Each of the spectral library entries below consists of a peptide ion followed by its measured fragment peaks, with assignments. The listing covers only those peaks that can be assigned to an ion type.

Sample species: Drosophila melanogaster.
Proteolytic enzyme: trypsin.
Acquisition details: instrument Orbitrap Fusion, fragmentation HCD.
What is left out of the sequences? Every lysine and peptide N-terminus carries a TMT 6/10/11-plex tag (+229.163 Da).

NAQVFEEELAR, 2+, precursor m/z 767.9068
120.081	14	immonium F
158.092	14	y1-NH3
175.119	68	y1
229.129	14	y2-NH3
230.170	100	cleaved tag
246.155	9	y2
259.092	14	int. EE
277.118	13	int. FE
316.217	16	a1
344.212	52	b1
359.239	32	y3
387.254	21	a2
415.249	34	b2
488.282	30	y4
515.313	14	a3
543.308	75	b3
614.381	13	a4
617.324	32	y5
642.376	73	b4
746.368	10	y6
759.393	26	p-NH3(2+)
789.444	36	b5
893.435	30	y7
918.487	37	b6
992.503	25	y8
1047.528	30	b7
1120.561	17	y9
1176.571	36	b8
1191.598	29	y10
Est. probability: 0.99

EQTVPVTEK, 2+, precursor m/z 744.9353
230.170	41	cleaved tag
331.217	11	a1
359.212	25	b1
376.275	25	y1
459.276	6	a2
487.271	25	b2
505.318	11	y2
560.324	15	a3
570.308	9	b3-H2O
588.319	60	b3
606.366	24	y3
659.392	21	a4
669.377	11	b4-H2O
687.387	56	b4
705.434	5	y4
735.933	6	p-H2O(2+)
784.439	3	b5
784.477	4	y5-H2O
802.487	100	y5
855.513	2	a6
883.508	7	b6
901.556	9	y6
984.553	2	b7
1002.604	7	y7
1113.598	2	b8
1130.663	4	y8
Est. probability: 0.99